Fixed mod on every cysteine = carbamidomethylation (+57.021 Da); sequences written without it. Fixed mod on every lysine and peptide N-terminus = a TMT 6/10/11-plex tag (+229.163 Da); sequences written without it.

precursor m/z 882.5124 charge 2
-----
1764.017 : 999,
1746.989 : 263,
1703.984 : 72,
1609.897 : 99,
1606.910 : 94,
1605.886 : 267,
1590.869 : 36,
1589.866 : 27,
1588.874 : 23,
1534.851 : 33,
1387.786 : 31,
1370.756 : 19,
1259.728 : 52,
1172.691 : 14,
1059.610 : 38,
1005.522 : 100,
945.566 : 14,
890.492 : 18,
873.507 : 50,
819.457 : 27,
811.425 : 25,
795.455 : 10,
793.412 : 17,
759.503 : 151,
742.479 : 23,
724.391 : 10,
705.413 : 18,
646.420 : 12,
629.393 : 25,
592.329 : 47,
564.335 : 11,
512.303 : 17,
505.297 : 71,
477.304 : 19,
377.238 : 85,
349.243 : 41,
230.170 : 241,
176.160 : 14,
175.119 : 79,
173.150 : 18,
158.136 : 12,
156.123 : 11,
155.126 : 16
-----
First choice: FQSLNADINKR
Confidence in the match: 0.99
PTMs: only the fixed ones
Monoisotopic mass: 1763.0096 Da
Error: +0.4 ppm
Bond coverage: 9 of 10
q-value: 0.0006
Protein match: Leukocyte elastase inhibitor (SERPINB1, P30740)
Taxon: Homo sapiens
Observed mass: 1763.010 Da
Peak assignments:
* 175.119 = y1
* 646.420 = y3
* 759.503 = y4
* 945.566 = y6
* 1059.610 = y7
* 1172.691 = y8
* 1259.728 = y9
* 1387.786 = y10
* 377.238 = b1
* 505.297 = b2
* 592.329 = b3
* 705.413 = b4
* 819.457 = b5
* 890.492 = b6
* 1005.522 = b7
* 795.455 = b10^2
* 629.393 = y3-NH3
* 742.479 = y4-NH3
* 1370.756 = y10-NH3
* 349.243 = a1
* 477.304 = a2
* 564.335 = a3
* 873.507 = prec-H2O^2
* 1764.017 = prec
* 230.170 = whole tag

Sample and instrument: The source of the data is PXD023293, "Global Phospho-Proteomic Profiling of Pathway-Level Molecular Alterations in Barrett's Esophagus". Source organism: Homo sapiens. Recorded for this sample: material: esophageal biopsy; multiplexed: Barrett's esophagus, paired adjacent normal and non-Barrett's control biopsies. Cleaved with trypsin. Acquired on Q Exactive HF-X. Multiply charged fragments may be listed at their singly charged m/z, since the data were charge-deconvoluted.